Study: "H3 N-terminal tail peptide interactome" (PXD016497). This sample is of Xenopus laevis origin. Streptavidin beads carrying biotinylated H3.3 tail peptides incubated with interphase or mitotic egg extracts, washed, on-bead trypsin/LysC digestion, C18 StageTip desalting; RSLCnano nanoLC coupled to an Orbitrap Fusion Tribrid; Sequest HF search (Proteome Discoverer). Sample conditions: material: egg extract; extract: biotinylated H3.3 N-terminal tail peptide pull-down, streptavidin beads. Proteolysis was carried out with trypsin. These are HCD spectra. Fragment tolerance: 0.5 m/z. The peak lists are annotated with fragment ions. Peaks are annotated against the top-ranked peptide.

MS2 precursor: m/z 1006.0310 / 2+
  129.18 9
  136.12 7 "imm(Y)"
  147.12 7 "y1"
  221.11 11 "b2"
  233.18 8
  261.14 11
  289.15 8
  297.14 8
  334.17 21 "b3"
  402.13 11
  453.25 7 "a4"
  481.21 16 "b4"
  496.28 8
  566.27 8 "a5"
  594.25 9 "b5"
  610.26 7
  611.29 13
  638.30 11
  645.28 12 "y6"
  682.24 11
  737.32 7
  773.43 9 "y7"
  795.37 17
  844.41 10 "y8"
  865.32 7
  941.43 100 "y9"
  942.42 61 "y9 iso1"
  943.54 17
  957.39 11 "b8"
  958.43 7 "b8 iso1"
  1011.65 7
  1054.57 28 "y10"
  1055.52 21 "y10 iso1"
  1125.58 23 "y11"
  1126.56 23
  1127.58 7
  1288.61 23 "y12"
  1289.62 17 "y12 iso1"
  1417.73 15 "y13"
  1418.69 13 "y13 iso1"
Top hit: GYIFLEYALPAQAQDAIK [99%]
PTMs: none; Elemental formula: C95H143N21O27; Monoisotopic mass: 2010.0462 Da; Mass error: +0.6 ppm; Explained intensity: 69%; Bonds covered: 12 of 17; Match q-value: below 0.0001